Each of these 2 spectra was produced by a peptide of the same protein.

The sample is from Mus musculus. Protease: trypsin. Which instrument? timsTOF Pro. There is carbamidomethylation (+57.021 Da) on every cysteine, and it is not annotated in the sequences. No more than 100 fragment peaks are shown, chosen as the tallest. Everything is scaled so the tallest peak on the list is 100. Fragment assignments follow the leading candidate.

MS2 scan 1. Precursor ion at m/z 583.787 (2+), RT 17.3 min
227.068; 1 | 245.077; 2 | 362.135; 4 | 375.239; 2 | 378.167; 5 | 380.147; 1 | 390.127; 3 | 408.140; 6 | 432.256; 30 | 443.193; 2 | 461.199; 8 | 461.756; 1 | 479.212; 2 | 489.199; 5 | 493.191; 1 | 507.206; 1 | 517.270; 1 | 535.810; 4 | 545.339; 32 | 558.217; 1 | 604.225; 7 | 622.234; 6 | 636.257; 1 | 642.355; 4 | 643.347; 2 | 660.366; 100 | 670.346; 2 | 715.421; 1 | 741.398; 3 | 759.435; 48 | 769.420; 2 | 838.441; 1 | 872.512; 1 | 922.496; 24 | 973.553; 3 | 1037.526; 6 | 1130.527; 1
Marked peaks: y3 at 375.239 | y4 at 432.256 | y5 at 545.339 | y6 at 660.366 | y7 at 759.435 | y8 at 922.496 | y8^2 at 461.756 | y9 at 1037.526 | b2 at 245.077 | b3 at 408.140 | b4 at 507.206 | b5 at 622.234 | y6-H2O at 642.355 | y6-NH3 at 643.347 | b2-H2O at 227.068 | b3-H2O at 390.127 | b4-H2O at 489.199 | b5-H2O at 604.225 | a3 at 380.147 | a4 at 479.212 | int(DYV) at 378.167 | int(DYVD) at 493.191
Suggested sequence: EDYVDLGVTR - firm, 99%

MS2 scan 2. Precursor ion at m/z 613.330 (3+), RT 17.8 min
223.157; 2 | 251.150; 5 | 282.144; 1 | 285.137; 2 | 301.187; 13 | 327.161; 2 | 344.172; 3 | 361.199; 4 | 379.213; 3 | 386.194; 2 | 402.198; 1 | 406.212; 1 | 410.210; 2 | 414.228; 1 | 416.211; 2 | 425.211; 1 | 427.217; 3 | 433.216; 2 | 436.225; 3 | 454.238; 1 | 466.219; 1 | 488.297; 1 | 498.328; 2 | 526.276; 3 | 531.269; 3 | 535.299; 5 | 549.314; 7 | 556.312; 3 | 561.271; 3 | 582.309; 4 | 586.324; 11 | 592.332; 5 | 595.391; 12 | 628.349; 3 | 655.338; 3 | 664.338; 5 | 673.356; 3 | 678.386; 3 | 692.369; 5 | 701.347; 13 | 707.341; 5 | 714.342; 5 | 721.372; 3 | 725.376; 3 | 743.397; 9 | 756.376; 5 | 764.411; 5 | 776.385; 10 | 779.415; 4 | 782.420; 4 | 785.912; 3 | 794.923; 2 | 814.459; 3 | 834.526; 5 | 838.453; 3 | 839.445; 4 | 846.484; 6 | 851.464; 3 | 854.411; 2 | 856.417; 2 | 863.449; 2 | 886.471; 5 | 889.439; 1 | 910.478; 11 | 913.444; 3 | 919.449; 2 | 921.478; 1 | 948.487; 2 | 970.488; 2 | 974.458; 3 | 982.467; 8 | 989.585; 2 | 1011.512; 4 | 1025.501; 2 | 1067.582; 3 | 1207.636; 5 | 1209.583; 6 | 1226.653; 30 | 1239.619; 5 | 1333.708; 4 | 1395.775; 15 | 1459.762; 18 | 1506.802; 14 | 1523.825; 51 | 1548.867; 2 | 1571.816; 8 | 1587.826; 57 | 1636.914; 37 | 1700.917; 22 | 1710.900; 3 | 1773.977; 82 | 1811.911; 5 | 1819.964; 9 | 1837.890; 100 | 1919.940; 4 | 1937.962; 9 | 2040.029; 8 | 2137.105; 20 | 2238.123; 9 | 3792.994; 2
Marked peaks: y5 at 595.391 | y12 at 1459.762 | y13 at 1587.826 | y14 at 1700.917 | b2 at 251.150 | b3 at 379.213 | b4 at 436.225 | b5 at 535.299 | b6 at 664.338 | b7^2 at 406.212 | y7-CH4SO at 834.526 | y12-CH4SO at 1395.775 | y12-H2O^2 at 721.372 | y13-CH4SO at 1523.825 | y13-NH3^2 at 785.912 | y14-CH4SO at 1636.914 | b3-H2O at 361.199 | a2 at 223.157
Suggested sequence: HLQGVEFEM[+15.9949]RPPLLR - firm, 99%

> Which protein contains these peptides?
SH3 and multiple ankyrin repeat domains protein 1 (Shank1, D3YZU1).